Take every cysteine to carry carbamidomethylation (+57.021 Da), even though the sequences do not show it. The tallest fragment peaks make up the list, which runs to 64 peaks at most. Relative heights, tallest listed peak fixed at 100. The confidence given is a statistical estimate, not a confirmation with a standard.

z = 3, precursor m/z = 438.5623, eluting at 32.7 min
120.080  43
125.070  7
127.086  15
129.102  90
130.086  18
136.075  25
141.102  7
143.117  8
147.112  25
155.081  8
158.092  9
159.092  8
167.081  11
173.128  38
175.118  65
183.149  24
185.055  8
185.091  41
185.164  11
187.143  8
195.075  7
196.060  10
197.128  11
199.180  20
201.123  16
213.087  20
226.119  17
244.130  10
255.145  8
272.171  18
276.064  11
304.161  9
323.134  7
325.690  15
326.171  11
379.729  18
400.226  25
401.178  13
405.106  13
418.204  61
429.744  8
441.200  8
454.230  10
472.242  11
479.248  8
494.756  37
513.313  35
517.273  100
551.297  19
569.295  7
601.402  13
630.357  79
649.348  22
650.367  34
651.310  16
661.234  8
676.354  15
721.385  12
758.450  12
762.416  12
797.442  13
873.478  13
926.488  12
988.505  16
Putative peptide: DPIN[Deamidated]DKLVNER - weak / DPLN[Deamidated]DKLVNER - weak
The I/L forms fit the peaks equally well.
Measured neutral mass: 1312.665 Da
Labelled peaks, taking the likeliest candidate: 158.092 is y1-NH3, 175.118 is y1, 185.091 is a2, 195.075 is b2-H2O, 213.087 is b2, 244.130 is internal-DK, 304.161 is y2, 326.171 is b3, 379.729 is y6++, 401.178 is y3-NH3, 418.204 is y3, 441.200 is b4, 472.242 is internal-IN[Deamidated]DK, 494.756 is y8++, 517.273 is y4, 551.297 is y9++, 569.295 is internal-PIN[Deamidated]DK, 630.357 is y5, 758.450 is y6, 873.478 is y7, 988.505 is y8

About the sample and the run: Enzymatic digestion was performed using trypsin. Instrument = Orbitrap Fusion Lumos.